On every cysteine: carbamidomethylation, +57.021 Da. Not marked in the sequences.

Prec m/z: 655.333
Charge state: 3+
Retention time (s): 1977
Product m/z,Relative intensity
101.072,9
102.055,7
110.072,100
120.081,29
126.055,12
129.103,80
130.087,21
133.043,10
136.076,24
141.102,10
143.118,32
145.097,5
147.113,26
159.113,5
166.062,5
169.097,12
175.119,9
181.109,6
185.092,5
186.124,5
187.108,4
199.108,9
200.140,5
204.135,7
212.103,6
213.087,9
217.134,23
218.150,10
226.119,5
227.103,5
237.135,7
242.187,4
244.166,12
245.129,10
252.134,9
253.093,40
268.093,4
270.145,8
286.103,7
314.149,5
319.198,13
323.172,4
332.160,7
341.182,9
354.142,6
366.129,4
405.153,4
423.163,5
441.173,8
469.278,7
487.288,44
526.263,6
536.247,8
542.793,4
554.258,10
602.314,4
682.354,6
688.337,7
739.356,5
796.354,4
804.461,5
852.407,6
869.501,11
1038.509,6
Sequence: HDTSLKPFSVSYDPATAK
Estimated confidence: 99%
Share of listed intensity explained: 74%
Backbone bonds with an ion: 12 of 17
Protein's organism: Equus caballus
Precursor neutral mass: 1962.977 Da
Order taken from the database: H1-D2, P7-F8, S9-V10, S11-Y12, P14-A15
Peak labels: imm(H) at 110.07; imm(F) at 120.08; y1-H2O at 129.10; y1-NH3 at 130.09; imm(Y) at 136.08; int. PA-CO at 141.10; y1 at 147.11; int. PA at 169.10; int. DP-CO at 185.09; y4-NH3 2+ at 187.11; y2-H2O at 200.14; int. DP at 213.09; int. PF-CO at 217.13; y2 at 218.15; int. LK at 242.19; int. PF at 245.13; int. PAT-H2O at 252.13; b2 at 253.09; int. PAT at 270.15; int. PFS-H2O at 314.15; y3 at 319.20; int. PFS at 332.16; int. PATA at 341.18; b3 at 354.14; int. SYD at 366.13; b4-H2O at 423.16; b4 at 441.17; y5-H2O at 469.28; y5 at 487.29; a5 at 526.26; b5-H2O at 536.25; b5 at 554.26; y6 at 602.31; b6 at 682.35; b13 2+ at 739.36; y8 at 852.41; y10 at 1038.51

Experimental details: Organism(s): Equus caballus. Sample details: material: synovial fluid; extract: native (no depletion). Enzyme used for proteolysis: trypsin. Data were collected on Q Exactive.